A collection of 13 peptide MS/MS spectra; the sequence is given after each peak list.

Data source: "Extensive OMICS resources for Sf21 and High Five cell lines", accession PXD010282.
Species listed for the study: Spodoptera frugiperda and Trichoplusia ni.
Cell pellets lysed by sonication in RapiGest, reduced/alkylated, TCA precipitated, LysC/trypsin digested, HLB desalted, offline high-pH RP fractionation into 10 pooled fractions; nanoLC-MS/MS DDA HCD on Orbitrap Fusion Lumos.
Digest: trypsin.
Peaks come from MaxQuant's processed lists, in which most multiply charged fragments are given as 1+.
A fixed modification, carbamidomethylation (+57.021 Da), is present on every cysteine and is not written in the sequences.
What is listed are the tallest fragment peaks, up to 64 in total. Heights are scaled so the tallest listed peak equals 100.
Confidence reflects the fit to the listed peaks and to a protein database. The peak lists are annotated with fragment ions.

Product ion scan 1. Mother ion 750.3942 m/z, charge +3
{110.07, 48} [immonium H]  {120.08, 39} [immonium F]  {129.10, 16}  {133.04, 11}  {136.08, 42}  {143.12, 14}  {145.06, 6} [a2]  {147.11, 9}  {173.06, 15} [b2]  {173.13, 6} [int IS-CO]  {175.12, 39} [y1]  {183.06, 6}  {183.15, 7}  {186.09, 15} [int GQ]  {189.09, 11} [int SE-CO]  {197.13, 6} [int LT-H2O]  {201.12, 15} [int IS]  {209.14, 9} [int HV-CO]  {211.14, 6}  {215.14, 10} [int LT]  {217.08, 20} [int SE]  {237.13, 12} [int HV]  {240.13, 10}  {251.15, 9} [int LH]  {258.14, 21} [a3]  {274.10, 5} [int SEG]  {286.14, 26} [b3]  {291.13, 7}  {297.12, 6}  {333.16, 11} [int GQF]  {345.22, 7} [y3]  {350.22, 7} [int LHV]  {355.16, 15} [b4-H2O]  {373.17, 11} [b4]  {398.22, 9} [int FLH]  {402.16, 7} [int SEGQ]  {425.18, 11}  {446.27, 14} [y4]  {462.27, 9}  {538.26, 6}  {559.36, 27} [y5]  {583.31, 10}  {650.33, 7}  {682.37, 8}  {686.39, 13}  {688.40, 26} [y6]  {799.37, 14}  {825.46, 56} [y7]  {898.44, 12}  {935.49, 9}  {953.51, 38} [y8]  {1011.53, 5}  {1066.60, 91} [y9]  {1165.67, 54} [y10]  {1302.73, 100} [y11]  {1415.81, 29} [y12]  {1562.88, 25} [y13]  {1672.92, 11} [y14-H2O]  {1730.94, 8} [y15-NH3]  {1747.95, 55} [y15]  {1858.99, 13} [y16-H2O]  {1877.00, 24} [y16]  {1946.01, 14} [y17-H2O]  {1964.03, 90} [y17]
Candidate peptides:
1) DGISEGQFLHVLQHELTAVR (confidence 99%)

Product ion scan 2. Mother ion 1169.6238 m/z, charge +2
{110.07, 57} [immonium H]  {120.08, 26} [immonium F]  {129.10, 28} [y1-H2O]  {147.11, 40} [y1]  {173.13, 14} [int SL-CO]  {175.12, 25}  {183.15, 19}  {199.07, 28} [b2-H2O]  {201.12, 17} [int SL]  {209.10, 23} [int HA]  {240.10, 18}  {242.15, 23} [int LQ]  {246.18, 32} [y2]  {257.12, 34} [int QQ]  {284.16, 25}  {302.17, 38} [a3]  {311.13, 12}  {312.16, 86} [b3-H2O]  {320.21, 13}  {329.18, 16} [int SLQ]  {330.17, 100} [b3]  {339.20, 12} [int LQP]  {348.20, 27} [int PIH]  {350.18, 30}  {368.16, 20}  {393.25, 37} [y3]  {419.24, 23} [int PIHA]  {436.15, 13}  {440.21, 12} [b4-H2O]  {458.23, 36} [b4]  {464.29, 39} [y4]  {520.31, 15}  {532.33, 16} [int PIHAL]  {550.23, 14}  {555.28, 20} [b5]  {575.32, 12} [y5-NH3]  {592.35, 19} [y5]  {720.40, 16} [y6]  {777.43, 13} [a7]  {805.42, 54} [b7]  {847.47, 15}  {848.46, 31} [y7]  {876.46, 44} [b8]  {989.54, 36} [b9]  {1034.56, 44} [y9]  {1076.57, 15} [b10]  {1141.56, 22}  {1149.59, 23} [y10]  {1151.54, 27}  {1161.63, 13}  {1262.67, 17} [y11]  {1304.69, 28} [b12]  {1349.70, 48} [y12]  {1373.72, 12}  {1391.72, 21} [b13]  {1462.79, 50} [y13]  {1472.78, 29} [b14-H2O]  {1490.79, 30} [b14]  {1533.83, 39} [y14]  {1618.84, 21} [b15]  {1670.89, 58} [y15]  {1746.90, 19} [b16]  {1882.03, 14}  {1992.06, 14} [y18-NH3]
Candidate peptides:
1) [+42.0106]-SSLQPIHALSLDSVQQQAFVK (confidence 99%)

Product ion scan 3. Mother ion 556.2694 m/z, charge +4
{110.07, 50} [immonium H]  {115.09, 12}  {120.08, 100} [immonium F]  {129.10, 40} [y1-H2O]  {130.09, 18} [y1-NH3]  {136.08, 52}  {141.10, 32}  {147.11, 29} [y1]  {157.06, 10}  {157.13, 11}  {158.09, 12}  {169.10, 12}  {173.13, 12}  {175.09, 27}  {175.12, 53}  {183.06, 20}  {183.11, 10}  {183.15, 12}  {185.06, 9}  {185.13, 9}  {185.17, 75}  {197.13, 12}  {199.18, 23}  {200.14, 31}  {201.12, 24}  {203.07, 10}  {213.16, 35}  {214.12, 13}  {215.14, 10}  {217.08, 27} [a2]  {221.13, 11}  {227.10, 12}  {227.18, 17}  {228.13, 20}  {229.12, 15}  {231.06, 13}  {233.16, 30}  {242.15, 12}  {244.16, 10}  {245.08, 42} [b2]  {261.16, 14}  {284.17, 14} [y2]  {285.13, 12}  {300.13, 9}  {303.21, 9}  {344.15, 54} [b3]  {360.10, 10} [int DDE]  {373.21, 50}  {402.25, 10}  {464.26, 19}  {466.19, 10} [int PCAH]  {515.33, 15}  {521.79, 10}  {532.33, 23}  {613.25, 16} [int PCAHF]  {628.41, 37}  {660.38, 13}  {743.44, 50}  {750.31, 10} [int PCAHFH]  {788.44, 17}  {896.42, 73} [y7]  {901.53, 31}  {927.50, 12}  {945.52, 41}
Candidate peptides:
1) DEVNLADDEIIVPCAHFHK (confidence 90%)

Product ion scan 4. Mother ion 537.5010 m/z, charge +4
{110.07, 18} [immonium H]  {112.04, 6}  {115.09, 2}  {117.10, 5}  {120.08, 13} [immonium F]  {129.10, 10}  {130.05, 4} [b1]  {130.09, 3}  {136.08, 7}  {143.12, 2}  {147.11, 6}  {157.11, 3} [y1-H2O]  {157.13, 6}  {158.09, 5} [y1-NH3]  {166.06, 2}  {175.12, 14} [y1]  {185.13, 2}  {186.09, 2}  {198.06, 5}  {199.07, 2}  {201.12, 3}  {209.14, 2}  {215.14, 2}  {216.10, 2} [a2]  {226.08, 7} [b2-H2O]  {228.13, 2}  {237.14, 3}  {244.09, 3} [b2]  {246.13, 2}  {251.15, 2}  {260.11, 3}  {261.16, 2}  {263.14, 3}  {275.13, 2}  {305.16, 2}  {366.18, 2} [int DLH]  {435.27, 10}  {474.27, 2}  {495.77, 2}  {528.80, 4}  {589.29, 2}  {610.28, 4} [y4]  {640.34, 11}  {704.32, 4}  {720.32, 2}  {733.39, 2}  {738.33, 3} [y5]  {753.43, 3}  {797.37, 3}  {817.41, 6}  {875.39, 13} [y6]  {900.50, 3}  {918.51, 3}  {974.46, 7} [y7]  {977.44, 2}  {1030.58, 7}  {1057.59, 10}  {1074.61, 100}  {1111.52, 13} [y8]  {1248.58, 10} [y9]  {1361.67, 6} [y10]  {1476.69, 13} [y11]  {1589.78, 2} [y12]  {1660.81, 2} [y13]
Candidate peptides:
1) [+42.0106]-SNENALDLHHVHQCFQR (confidence 99%)

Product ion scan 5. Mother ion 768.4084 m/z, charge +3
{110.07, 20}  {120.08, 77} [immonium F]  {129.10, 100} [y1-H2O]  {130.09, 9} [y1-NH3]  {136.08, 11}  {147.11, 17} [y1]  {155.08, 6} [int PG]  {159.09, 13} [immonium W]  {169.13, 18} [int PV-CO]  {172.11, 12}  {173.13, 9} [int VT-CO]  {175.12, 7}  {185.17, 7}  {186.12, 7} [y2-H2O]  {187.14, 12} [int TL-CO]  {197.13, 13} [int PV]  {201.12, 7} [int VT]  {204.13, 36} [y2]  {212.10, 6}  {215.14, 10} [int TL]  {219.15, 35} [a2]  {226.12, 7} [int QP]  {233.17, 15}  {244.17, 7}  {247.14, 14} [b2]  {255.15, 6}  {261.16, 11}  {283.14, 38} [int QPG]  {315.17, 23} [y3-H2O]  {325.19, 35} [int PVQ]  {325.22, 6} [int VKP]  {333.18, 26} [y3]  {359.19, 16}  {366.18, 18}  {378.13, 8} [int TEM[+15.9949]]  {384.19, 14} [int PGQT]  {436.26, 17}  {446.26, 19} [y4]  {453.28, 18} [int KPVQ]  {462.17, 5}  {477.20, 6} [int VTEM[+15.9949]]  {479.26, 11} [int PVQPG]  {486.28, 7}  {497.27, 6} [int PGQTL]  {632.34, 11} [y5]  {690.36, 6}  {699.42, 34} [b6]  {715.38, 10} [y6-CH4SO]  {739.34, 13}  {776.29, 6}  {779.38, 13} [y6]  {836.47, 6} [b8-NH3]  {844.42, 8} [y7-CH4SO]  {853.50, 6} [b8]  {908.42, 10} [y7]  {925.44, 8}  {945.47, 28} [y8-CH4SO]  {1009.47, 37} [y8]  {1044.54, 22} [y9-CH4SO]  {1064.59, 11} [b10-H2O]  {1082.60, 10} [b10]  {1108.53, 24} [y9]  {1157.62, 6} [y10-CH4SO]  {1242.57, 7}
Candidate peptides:
1) FVKPVQPGQTLVTEM[+15.9949]WLEGK (confidence 99%)

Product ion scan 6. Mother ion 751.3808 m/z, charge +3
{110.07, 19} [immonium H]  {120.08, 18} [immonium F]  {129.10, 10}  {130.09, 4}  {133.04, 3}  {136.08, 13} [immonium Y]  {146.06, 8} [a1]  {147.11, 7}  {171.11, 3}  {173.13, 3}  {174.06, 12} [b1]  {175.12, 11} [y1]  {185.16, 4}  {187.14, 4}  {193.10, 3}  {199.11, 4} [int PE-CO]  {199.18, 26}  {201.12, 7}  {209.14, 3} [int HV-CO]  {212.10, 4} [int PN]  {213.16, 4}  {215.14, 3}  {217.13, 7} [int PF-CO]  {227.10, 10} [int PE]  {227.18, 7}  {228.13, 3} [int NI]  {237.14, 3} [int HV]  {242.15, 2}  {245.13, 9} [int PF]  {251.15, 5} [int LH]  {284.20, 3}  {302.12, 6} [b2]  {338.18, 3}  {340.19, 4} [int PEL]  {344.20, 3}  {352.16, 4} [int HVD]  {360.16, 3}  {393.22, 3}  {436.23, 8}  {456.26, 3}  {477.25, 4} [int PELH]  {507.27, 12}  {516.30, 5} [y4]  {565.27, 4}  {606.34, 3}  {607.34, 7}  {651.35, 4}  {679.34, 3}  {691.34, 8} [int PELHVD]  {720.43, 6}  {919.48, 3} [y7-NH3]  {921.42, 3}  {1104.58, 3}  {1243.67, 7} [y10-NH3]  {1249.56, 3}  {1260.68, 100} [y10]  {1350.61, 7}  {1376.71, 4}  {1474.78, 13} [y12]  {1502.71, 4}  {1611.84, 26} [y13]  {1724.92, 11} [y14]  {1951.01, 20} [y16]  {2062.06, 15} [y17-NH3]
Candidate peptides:
1) [+42.0106]-MQPELHVDPNIYTRPFPR (confidence 90%)

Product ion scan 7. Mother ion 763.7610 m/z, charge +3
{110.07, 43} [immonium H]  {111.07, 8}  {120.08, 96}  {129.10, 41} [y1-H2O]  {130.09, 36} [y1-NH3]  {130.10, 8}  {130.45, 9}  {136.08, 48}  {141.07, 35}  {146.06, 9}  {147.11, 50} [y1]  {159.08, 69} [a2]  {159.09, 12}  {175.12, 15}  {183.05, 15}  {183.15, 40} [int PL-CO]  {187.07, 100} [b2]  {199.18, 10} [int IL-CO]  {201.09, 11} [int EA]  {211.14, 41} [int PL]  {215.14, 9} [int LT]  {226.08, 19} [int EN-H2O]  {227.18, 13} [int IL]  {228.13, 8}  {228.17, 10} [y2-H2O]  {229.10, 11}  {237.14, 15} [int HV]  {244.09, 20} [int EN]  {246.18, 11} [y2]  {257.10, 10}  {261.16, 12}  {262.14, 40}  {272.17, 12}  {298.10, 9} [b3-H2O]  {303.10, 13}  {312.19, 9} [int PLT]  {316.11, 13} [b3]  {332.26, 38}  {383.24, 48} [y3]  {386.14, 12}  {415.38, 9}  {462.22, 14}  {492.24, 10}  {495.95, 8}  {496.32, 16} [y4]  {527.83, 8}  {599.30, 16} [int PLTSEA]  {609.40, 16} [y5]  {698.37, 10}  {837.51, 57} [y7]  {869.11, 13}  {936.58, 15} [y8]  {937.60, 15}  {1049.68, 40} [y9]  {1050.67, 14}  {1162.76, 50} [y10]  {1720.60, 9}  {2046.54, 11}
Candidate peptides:
1) GEENPLTSEAVILVDILLHVK (confidence 99%)

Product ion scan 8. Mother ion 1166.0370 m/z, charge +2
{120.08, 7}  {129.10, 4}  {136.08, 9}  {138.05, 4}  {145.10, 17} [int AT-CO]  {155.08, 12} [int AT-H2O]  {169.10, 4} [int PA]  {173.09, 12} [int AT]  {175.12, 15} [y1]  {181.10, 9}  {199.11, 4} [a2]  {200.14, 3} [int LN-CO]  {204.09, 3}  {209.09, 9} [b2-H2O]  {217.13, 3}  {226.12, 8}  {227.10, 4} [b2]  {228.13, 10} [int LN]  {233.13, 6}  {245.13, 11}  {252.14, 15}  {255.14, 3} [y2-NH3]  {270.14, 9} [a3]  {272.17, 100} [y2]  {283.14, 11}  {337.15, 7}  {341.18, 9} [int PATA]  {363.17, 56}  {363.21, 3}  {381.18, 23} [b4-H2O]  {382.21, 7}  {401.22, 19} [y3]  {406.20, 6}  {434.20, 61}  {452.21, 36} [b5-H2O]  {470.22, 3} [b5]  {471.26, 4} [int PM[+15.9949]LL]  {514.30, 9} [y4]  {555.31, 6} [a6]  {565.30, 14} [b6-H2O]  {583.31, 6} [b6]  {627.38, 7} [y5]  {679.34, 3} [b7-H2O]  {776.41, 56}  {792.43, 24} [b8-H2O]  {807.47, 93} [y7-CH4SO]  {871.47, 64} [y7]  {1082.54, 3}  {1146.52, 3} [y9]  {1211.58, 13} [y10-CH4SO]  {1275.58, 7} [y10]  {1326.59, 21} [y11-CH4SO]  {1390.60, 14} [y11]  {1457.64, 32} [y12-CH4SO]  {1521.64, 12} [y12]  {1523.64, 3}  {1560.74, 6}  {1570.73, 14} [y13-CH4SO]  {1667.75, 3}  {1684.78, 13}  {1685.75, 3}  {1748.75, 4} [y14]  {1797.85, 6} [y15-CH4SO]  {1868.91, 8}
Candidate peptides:
1) EPATALNLMDECDPM[+15.9949]LLEPR (confidence 99%)

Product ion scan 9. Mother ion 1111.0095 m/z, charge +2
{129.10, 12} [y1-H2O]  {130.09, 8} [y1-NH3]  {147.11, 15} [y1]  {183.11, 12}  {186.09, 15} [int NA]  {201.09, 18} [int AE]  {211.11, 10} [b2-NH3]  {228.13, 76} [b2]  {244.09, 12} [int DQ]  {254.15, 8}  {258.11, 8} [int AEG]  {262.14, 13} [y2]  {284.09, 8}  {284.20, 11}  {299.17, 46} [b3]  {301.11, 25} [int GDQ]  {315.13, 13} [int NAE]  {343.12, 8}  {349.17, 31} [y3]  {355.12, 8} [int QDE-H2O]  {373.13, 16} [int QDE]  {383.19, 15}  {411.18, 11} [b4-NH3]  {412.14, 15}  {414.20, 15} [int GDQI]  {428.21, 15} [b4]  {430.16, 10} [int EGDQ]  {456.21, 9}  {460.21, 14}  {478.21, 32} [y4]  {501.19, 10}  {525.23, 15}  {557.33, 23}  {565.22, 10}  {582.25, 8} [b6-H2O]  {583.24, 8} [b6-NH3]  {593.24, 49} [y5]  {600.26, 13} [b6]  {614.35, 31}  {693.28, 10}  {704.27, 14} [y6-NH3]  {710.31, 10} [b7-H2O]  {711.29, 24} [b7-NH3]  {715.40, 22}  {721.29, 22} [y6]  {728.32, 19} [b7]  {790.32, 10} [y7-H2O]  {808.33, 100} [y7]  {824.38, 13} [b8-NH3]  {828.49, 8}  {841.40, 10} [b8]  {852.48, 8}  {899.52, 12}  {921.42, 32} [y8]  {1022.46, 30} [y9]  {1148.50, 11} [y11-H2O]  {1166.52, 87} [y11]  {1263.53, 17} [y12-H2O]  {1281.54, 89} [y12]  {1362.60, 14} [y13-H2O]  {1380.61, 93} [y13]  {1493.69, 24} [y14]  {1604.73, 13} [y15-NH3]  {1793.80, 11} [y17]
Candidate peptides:
1) LNAEGDQIVDGSTLSQDESDK (confidence 99%)

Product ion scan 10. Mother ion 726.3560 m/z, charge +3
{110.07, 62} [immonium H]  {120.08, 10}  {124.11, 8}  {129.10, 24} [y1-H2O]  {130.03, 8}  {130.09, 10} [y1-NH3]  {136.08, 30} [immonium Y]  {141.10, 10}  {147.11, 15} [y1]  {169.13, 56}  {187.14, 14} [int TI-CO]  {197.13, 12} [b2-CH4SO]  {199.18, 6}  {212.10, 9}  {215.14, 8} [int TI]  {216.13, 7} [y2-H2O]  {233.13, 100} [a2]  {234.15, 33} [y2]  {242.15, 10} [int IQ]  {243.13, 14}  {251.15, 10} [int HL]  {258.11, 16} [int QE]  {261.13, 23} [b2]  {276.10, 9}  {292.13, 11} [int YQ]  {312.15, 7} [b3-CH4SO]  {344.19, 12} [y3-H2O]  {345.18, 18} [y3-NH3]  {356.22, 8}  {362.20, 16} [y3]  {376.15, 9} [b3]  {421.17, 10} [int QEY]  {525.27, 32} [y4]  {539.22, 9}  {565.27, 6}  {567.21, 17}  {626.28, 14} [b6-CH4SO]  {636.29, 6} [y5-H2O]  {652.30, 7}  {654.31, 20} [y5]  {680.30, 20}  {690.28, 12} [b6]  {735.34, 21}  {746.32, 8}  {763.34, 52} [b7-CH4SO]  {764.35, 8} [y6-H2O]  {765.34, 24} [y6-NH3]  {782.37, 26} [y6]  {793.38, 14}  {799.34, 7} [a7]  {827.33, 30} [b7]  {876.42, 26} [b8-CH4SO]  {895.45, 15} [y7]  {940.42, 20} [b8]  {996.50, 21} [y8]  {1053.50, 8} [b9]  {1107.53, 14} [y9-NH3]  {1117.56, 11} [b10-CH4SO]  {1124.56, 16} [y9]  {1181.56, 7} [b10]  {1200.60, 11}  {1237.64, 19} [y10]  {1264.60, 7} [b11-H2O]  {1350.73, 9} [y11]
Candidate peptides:
1) M[+15.9949]LDENAHLIQTIQEYQSK (confidence 99%)

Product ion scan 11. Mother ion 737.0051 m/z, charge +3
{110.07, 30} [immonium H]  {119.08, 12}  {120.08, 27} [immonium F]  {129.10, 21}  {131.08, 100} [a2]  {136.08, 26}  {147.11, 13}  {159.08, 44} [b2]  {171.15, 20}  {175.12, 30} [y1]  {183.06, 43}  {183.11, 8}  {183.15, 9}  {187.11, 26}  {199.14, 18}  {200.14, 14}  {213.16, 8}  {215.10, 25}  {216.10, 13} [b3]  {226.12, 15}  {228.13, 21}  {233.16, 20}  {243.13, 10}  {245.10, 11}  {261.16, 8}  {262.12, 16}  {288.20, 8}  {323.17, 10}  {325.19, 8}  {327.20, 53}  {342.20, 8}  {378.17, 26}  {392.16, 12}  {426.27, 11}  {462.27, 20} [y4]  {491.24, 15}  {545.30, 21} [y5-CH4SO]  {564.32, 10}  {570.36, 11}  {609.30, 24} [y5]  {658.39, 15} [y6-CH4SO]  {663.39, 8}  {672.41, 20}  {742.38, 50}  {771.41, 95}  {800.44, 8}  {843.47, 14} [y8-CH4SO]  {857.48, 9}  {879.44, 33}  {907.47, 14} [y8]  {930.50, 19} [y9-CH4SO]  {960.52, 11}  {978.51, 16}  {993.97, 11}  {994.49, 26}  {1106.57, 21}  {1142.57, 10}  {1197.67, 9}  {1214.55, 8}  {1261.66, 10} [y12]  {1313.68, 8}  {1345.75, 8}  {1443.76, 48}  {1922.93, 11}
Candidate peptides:
1) SAGDDM[+15.9949]AHFGPLSGQIM[+15.9949]STVR (confidence 90%)

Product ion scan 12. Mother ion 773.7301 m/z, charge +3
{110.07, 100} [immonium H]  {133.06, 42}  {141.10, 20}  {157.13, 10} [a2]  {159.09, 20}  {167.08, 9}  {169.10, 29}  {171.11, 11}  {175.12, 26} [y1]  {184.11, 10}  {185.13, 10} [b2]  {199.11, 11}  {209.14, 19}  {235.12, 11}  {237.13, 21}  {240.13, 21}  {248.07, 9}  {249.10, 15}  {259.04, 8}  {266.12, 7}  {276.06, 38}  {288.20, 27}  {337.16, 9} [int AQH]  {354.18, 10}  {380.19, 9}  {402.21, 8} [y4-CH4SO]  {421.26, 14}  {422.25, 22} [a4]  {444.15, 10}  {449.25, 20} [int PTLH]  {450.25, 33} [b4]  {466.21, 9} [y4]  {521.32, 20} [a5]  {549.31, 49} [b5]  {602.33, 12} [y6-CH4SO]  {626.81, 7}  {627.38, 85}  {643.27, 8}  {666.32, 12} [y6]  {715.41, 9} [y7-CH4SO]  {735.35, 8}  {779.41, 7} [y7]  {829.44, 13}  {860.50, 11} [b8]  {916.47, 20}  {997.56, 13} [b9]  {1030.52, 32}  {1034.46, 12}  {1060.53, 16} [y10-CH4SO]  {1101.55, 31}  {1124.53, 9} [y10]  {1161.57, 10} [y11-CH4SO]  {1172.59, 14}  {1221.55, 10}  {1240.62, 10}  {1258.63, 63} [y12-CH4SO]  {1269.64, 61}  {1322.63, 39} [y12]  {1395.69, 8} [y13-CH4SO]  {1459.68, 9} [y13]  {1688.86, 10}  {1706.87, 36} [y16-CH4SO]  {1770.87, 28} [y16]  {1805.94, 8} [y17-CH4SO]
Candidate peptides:
1) LAQHVPTLHPTSEELSIGSM[+15.9949]R (confidence 99%)

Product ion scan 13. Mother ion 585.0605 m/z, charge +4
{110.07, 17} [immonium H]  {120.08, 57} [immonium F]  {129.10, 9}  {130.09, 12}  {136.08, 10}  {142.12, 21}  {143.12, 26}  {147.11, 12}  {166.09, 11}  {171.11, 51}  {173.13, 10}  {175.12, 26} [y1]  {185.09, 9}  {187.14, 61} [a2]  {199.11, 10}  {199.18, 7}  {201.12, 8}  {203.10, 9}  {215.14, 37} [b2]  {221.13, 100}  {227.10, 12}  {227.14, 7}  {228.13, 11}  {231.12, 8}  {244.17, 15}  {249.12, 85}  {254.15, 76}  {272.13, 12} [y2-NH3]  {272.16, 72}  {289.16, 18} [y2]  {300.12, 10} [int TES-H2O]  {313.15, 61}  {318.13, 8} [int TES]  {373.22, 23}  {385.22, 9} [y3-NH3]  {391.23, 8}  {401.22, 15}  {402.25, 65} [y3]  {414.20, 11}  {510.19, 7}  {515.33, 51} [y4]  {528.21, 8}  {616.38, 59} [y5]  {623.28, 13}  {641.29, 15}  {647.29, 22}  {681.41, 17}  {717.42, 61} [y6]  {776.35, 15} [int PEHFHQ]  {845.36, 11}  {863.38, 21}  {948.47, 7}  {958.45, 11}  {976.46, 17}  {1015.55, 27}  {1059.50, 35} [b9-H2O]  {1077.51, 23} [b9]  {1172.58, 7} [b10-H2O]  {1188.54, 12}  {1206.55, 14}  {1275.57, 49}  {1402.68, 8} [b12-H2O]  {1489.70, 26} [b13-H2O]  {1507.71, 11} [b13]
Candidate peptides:
1) ITPEHFHQSLTESITTLLNR (confidence 90%)